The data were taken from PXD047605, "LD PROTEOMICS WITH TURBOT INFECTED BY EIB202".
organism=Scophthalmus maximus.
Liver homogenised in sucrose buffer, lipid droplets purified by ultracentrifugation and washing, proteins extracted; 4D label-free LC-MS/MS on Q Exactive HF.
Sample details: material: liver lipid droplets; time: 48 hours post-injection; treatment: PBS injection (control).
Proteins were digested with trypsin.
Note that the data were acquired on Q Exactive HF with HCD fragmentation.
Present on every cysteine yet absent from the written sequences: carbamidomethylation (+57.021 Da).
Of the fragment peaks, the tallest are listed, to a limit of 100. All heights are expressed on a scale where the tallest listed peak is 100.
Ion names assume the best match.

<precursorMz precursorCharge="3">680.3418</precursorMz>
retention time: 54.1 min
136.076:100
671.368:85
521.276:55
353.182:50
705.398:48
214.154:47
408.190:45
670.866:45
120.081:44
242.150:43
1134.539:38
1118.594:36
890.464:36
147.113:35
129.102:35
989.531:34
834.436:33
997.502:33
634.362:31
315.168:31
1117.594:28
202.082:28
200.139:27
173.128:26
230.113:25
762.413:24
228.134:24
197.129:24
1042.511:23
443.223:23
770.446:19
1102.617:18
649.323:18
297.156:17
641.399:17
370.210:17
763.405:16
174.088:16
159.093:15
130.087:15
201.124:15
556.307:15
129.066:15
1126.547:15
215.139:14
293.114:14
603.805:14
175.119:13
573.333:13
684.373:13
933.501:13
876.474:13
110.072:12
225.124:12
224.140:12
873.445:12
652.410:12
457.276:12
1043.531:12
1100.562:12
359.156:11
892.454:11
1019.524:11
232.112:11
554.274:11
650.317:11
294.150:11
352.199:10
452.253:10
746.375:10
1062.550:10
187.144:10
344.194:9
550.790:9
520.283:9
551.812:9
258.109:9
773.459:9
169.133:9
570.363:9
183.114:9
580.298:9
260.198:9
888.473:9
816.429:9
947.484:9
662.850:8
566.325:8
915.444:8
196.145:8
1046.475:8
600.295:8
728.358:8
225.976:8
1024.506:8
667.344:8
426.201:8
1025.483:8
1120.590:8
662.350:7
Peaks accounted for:
m/z 136.08: imm Y
m/z 521.28: y4
m/z 705.40: y6
m/z 408.19: y3
m/z 147.11: y1
m/z 129.10: y1-H2O
m/z 834.44: y7
m/z 997.50: y8
m/z 634.36: y5
m/z 315.17: b3
m/z 202.08: b2
m/z 1042.51: b9
m/z 443.22: b4
m/z 770.45: y7-CH4SO
m/z 297.16: b3-H2O
m/z 641.40: y6-CH4SO
m/z 370.21: internal QLQ
m/z 174.09: a2
m/z 130.09: y1-NH3
m/z 556.31: b5
m/z 1126.55: y9
m/z 684.37: b6
m/z 933.50: y8-CH4SO
m/z 457.28: y4-CH4SO
m/z 359.16: internal TQE
m/z 294.15: y2
m/z 1062.55: y9-CH4SO
m/z 344.19: y3-CH4SO
m/z 570.36: y5-CH4SO
m/z 816.43: y7-H2O
m/z 1024.51: b9-H2O
m/z 667.34: b6-NH3
m/z 426.20: b4-NH3
m/z 1025.48: b9-NH3
Sequence: NSIQLQTQEYEALLNM[Oxidation]K
Match confidence: 0.99
Close rivals: none found
Calculated monoisotopic mass: 2038.0041 Da | Precursor mass error: -0.3 ppm | Explained intensity: 40% | Bonds covered: 14 of 16 | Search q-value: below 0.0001 | Observed mass: 2038.004 Da | Order taken from the database: N1-S2, T7-Q8